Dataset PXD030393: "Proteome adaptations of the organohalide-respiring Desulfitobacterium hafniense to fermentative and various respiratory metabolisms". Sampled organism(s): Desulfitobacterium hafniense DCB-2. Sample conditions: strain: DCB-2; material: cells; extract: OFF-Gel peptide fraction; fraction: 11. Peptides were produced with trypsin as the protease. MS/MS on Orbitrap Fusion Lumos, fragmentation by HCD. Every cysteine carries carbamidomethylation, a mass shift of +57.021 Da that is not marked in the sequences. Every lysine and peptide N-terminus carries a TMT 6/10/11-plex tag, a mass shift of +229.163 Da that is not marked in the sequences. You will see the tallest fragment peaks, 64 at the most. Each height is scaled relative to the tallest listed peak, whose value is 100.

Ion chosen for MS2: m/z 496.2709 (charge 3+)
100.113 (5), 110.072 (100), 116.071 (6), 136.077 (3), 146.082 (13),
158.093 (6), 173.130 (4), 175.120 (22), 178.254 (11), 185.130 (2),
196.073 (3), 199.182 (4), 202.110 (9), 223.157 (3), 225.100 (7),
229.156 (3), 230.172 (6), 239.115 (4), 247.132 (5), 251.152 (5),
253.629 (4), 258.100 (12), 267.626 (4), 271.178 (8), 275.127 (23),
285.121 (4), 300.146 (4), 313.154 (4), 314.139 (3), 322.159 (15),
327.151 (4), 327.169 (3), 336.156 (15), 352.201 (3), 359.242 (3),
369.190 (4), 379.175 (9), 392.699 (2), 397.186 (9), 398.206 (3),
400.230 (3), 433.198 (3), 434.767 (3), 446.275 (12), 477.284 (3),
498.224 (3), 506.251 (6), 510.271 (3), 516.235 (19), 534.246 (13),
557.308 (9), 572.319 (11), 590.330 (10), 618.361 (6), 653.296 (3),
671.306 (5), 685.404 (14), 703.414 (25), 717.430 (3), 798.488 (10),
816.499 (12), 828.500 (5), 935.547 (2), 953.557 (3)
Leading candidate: no confident match
Precursor neutral mass: 1485.791 Da